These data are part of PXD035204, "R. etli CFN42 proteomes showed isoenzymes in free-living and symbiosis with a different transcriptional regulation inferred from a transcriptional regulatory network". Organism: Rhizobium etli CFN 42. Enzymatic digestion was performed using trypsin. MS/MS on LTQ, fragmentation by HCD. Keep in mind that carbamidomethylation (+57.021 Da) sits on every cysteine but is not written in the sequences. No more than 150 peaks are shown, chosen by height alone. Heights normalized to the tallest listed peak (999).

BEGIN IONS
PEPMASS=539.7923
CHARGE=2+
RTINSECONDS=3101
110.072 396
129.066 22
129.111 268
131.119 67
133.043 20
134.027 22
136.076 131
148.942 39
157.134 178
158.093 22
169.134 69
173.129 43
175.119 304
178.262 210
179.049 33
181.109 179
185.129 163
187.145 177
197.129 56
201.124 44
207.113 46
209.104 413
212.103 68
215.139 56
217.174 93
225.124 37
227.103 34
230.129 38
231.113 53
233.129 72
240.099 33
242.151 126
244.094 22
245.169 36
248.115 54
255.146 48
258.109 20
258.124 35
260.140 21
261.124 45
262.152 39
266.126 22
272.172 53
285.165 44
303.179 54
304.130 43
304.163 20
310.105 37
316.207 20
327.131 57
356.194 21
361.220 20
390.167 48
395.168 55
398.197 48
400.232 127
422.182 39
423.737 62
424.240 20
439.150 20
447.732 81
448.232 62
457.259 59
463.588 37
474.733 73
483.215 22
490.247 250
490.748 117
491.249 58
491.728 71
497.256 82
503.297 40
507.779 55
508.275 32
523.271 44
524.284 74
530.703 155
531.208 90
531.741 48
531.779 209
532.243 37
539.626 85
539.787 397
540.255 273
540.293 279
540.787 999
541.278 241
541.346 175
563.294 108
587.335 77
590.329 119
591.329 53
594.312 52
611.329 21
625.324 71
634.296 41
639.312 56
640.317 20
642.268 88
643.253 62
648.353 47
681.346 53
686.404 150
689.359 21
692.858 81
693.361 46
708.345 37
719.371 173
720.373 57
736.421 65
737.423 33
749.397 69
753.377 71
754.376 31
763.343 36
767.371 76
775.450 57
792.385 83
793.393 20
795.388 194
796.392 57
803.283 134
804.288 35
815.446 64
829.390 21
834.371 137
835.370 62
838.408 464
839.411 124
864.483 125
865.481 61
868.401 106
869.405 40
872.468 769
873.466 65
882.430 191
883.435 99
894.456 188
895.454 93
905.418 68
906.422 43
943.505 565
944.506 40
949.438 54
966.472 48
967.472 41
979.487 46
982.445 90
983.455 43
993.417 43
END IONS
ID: ALVNSAGHGPR
Chance of being right: 0.90
Not ruled out: none in contention
Theoretical neutral mass: 1077.5679 Da | Precursor mass error: +2.0 ppm | Intensity explained: 14% | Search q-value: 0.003 | Species: Rhizobium etli | Observed mass: 1077.570 Da
Assignments:
110.072,imm(H)
157.134,a2
158.093,y1-NH3
175.119,y1
185.129,b2
255.146,y2-NH3
272.172,y2
398.197,y8 2+
447.732,y9 2+
448.232,y9 2+ 13C
523.271,y5
594.312,y6
681.346,y7
795.388,y8
796.392,y8 13C
894.456,y9
895.454,y9 13C